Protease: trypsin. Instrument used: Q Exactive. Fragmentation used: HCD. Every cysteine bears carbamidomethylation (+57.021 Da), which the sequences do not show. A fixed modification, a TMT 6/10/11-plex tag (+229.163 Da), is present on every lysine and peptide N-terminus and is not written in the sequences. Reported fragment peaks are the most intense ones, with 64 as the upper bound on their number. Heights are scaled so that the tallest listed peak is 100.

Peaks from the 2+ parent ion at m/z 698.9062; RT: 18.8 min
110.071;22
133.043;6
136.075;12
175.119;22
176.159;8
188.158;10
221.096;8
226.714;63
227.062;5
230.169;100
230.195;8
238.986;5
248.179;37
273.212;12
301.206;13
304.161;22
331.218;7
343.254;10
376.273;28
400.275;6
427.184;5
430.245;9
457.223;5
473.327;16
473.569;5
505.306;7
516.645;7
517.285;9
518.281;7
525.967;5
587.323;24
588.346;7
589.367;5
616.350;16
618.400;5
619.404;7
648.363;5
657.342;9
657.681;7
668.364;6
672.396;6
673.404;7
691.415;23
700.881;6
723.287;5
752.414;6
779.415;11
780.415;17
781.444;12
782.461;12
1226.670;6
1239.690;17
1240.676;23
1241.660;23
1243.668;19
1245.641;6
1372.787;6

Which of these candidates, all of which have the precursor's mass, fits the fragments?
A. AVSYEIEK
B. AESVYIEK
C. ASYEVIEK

Candidate B.

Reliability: near certain, 99%
Explained peaks:
y1: 376.273
y2: 505.306
y3: 618.400
y4: 781.444
b1: 301.206
b2: 430.245
b3: 517.285
b4: 616.350
b5: 779.415
a1: 273.212
a4: 588.346
imm Y: 136.075
whole tag: 230.169
y4 isotope: 782.461